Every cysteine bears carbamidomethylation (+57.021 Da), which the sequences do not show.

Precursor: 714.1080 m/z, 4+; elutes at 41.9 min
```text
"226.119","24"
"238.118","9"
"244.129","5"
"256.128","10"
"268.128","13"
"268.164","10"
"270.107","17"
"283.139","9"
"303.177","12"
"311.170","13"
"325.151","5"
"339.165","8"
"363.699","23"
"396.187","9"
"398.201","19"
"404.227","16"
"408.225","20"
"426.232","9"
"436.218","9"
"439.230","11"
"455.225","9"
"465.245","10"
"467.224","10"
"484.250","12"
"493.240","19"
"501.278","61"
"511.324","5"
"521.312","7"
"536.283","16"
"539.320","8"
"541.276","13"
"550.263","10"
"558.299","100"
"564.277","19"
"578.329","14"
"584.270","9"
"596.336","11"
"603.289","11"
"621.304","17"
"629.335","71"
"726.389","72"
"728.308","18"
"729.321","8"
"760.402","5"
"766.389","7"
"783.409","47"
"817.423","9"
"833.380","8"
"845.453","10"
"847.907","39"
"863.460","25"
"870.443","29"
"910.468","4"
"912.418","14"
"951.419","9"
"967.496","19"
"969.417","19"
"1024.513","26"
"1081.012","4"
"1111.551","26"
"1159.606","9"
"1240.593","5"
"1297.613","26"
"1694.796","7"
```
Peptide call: GLTGPIGPP[Oxidation]GPAGAPGDKGESGPSGPAGPTGAR - 0.70
Observed mass: 2852.403 Da
Fragment assignments: {"303.177": "y3+", "404.227": "y4+", "501.278": "y5+", "558.299": "y6+", "629.335": "y7+", "726.389": "y8+", "363.699": "y8++", "783.409": "y9+", "870.443": "y10+", "967.496": "y11+", "484.250": "y11++", "1024.513": "y12+", "1111.551": "y13+", "1240.593": "y14+", "1297.613": "y15+", "1694.796": "y19+", "847.907": "y19++", "1081.012": "y25++", "426.232": "b5+", "539.320": "b6+", "596.336": "b7+", "863.460": "b10+", "1159.606": "b14+", "541.276": "y6-NH3+", "766.389": "y9-NH3+", "311.170": "b4-H2O+", "408.225": "b5-H2O+", "521.312": "b6-H2O+", "578.329": "b7-H2O+", "845.453": "b10-H2O+", "511.324": "a6+", "226.119": "int(GPA)", "238.118": "int(TGP-H2O)", "244.129": "int(DK)", "256.128": "int(TGP)", "268.128": "int(GPP[Oxidation])", "268.164": "int(GPI)", "270.107": "int(PGD)", "283.139": "int(GPAG)", "325.151": "int(GPP[Oxidation]G)", "339.165": "int(P[Oxidation]GPA)", "396.187": "int(P[Oxidation]GPAG)", "398.201": "int(PGDK)", "436.218": "int(PP[Oxidation]GPA)", "455.225": "int(PGDKG)", "467.224": "int(P[Oxidation]GPAGA)", "493.240": "int(PP[Oxidation]GPAG)", "584.270": "int(PGDKGE)"}

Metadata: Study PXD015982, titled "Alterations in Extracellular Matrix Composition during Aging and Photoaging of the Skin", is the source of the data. In terms of species, the sample is from Homo sapiens. Conditions of this sample: material: skin, inner arm (sun-protected); extract: insoluble ECM fraction (CNBr digest). Proteins were subjected to digestion with trypsin. MS used: LTQ Orbitrap Velos.